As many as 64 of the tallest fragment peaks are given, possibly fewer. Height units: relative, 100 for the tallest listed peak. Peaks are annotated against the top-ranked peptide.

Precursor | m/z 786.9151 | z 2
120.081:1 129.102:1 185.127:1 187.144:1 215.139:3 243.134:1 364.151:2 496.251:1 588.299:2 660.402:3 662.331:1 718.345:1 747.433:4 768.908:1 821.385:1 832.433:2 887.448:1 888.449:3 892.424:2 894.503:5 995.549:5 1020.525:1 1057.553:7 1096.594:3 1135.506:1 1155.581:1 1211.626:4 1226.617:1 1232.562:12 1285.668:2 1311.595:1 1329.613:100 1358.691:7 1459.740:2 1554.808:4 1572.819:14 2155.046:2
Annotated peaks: 660.402 = y6, 747.433 = y7 +S, 894.503 = y8 +F, 995.549 = y9 +T, 1096.594 = y10 +T, 1211.626 = y11 +D, 1358.691 = y12 +F, 1459.740 = y13 +T, 215.139 = b2 +LT, 187.144 = a2, 1572.819 = parent, 120.081 = imm(F)
Call: LTFDTTFSPNTGK(+8)K(+8) (confidence 0.99)
Modified residues: a heavy SILAC label on K13 and a heavy SILAC label on K14; Elemental formula: C58[13C]12H109N13[15N]4O23; Monoisotopic mass: 1571.8166 Da; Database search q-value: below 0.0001; Measured neutral mass: 1571.816 Da; Residues the ladder does not order: P9-K14

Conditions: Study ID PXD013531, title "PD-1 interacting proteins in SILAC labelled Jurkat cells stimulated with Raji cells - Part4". Sample organism: Homo sapiens. Sample conditions: strain: Jurkat T cells with heavy-labelled Raji B cells; material: PD-1-OST affinity-purified complexes from cell lysate; extract: Strep-Tactin affinity purification. Cleavage enzyme: trypsin. Instrument = Orbitrap Fusion Lumos. Processing: isotope clusters collapsed and converted to charge 1; other peaks left as measured.